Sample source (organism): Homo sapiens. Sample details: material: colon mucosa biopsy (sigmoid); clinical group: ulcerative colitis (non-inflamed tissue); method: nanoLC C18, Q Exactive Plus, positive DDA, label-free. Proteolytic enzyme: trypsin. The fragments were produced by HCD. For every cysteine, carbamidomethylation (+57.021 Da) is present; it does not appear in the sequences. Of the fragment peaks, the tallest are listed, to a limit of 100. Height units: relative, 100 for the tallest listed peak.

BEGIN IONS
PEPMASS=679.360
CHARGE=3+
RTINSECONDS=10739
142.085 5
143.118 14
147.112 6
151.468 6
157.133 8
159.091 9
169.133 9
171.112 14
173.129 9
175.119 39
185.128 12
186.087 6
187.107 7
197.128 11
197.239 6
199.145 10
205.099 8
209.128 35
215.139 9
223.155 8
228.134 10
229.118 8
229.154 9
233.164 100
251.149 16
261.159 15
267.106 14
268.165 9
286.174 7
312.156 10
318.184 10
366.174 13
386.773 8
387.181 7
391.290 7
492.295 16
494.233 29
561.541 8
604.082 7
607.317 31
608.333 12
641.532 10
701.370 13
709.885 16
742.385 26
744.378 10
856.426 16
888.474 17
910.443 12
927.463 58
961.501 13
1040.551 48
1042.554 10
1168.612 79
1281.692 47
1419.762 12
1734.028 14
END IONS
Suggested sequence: LFGAVEHLQLANSYGLFR as its M+1 isotope
Probability correct: 90%
Formula: C95H143N25O25 | Explained intensity: 65% | Organism: Homo sapiens | Precursor neutral mass: 2035.058 Da (M+1 peak) | Order not shown by the fragments: A4-E6, S13-Y14, G15-F17
Assigned peaks: 143.12 internal AV-CO; 157.13 internal LA-CO; 171.11 internal AV; 175.12 y1; 185.13 internal LA; 186.09 internal AN; 205.10 internal FG; 223.16 internal HL-CO; 228.13 internal GAV; 229.12 internal VE; 233.16 a2; 251.15 internal HL; 261.16 b2; 267.11 internal EH; 318.18 b3; 366.17 internal VEH; 492.30 y4; 701.37 y12-NH3++; 709.89 y12++; 742.39 y6; 856.43 y7; 910.44 y8-NH3; 927.46 y8; 961.50 y17++; 1040.55 y9; 1168.61 y10; 1281.69 y11